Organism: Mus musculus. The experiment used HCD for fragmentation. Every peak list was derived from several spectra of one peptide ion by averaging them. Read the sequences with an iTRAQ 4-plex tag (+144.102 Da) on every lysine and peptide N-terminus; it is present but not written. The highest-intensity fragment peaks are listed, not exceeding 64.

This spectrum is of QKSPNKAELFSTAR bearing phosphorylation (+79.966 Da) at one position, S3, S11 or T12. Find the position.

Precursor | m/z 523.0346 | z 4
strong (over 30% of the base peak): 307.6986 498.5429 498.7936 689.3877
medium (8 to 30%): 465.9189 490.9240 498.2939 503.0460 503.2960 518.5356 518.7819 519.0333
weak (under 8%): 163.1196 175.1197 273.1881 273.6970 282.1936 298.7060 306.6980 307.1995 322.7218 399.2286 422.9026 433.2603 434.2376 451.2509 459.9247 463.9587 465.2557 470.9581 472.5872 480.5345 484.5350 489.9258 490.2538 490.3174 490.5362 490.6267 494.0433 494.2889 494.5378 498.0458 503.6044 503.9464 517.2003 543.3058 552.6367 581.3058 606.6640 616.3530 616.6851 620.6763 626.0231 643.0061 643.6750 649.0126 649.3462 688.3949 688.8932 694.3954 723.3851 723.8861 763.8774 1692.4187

So it is S3: QKS[Phospho]PNKAELFSTAR. Putting the modification on S3 matches y(4) at 434.2376, b(8) 3+ at 465.9189 and y(11) 2+ at 689.3877; putting it on S11 does not. S3 fits y(4) at 434.2376, b(8) 3+ at 465.9189 and y(11) 2+ at 689.3877; the alternative, T12, fails to.

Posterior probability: 0.99
Fragment annotation:
m/z 175.1197: y(1)
m/z 273.1881: b(2) 2+
m/z 307.6986: b(3)-H3PO4 2+
m/z 399.2286: b(6) 3+
m/z 422.9026: b(7) 3+
m/z 434.2376: y(4)
m/z 459.9247: y(11) 3+
m/z 465.9189: b(8) 3+
m/z 498.5429: precursor-H3PO4 4+
m/z 498.7936: precursor-H3PO4 4+ 13C
m/z 518.5356: precursor-H2O 4+
m/z 518.7819: precursor-NH3 4+
m/z 519.0333: precursor-NH3 4+ 13C
m/z 552.6367: b(10) 3+
m/z 581.3058: y(5)
m/z 689.3877: y(11) 2+
m/z 694.3954: y(6)
m/z 763.8774: y(12)-H2O 2+